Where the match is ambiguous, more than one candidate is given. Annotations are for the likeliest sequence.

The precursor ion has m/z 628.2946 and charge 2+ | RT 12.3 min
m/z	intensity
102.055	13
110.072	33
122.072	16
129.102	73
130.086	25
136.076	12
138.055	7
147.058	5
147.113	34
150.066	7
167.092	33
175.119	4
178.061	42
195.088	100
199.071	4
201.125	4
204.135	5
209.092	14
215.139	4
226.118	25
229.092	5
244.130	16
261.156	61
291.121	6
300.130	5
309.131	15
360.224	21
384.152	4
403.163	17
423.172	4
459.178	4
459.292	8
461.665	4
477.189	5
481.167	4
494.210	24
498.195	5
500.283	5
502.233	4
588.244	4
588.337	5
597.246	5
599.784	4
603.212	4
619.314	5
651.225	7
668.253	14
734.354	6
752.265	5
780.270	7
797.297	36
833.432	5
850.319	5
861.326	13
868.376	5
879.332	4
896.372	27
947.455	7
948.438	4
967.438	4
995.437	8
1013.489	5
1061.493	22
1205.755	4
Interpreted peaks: 147.113 is y1; 261.156 is y2; 360.224 is y3; 459.292 is y4; 588.337 is y5; 947.455 is y8; 1061.493 is y9; 599.784 is y10^2; 195.088 is b2; 309.131 is b3; 423.172 is b4; 494.210 is b5; 668.253 is b6; 797.297 is b7; 896.372 is b8; 995.437 is b9; 129.102 is y1-18; 130.086 is y1-17; 244.130 is y2-17; 291.121 is b3-18; 477.189 is b5-17; 651.225 is b6-17; 780.270 is b7-17; 879.332 is b8-17; 167.092 is a2; 868.376 is a8; 967.438 is a9; 229.092 is NN internal; 300.130 is NNA internal; 403.163 is C[Propionamide]EV internal; 502.233 is C[Propionamide]EVV internal; 102.055 is imm(E); 110.072 is imm(H)
Sequence: GHNNAC[Propionamide]EVVNK
Est. probability: 0.90
Modifications: propionamide on C6 | Elemental formula: C50H82N18O18S | Calculated monoisotopic mass: 1254.5775 Da | Precursor error: -2.3 ppm | Bonds covered: 10 of 10 | Protein match: SRGAP (MEDL_34424, A0A8S3SW40) | Position in protein: 268-278 | Order taken from the database: none

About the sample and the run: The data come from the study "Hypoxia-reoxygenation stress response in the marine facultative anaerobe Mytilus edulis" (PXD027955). The sample under study is from Mytilus edulis. Sample conditions: material: digestive gland mitochondria; extract: phosphoprotein enrichment; treatment: hypoxia-reoxygenation (10 min anoxia, 15 min reoxygenation). Protease for the digest: trypsin. For these measurements the instrument was Q Exactive.